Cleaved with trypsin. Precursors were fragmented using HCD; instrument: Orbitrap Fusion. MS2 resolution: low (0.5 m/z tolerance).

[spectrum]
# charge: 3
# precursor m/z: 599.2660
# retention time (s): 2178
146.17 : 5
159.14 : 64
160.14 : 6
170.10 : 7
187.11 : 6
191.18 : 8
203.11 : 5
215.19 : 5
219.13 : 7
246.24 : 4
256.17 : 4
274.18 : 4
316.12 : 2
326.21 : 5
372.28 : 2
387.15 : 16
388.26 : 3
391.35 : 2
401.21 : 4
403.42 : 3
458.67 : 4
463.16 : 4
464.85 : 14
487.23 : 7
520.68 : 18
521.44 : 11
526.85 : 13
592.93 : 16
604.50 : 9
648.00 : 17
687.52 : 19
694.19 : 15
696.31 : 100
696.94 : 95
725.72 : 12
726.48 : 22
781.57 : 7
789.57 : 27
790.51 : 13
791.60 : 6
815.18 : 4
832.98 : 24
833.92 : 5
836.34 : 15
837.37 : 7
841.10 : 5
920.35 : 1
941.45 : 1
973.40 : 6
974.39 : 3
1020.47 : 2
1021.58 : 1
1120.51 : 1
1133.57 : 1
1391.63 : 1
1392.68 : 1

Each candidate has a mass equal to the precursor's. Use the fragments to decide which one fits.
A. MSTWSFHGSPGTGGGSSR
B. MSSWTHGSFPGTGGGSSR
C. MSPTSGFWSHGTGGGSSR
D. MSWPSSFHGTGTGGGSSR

D.

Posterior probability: 0.99
Annotated peaks: 463.16 (y5); 836.34 (y10); 973.40 (y11); 487.23 (y11++); 1120.51 (y12); 604.50 (y13++); 648.00 (y14++); 1391.63 (y15); 464.85 (y15+++); 789.57 (y16++); 526.85 (y16+++); 832.98 (y17++); 219.13 (b2); 387.15 (b3-H2O); 191.18 (a2); 520.68 (y16-H2O+++ or y6); 159.14 (imm W); 837.37 (y10 isotope); 974.39 (y11 isotope)